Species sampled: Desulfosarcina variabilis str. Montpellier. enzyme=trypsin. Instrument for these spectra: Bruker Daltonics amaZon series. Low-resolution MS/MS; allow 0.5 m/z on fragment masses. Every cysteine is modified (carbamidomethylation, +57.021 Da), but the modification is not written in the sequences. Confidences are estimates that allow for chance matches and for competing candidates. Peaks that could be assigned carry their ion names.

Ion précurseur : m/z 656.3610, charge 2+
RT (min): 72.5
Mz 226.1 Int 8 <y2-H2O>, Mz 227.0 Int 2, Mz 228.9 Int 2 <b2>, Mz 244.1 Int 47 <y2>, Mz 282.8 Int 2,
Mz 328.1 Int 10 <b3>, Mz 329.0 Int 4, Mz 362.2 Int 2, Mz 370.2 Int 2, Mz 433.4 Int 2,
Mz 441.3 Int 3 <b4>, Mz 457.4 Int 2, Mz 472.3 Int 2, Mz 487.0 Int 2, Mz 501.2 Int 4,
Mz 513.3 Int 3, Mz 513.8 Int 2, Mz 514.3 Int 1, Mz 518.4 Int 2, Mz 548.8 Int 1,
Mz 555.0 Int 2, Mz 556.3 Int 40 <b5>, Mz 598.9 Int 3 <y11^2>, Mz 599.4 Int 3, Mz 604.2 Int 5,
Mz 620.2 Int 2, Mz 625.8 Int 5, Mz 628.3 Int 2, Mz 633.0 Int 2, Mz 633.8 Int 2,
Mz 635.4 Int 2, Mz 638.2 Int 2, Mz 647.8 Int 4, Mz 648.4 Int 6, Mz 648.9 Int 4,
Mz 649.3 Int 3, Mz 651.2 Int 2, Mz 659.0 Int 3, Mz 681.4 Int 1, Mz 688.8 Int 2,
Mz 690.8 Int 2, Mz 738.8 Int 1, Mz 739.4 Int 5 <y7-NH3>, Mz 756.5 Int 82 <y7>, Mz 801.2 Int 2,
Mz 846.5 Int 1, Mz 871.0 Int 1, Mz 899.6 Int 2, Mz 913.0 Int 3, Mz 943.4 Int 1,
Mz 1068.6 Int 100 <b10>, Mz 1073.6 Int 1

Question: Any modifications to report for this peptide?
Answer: Negative.

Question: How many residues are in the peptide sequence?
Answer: 12 residues long.

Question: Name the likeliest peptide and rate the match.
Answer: DLVLDPGSRDPK
Confidence: 0.99

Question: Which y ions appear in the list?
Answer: y2, y7 and y11.

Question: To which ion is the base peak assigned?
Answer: The peak at m/z 1068.6 is b10: the first 10 residues (DLVLDPGSRD), charge 1+.

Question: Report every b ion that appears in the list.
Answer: b2, b3, b4, b5 and b10.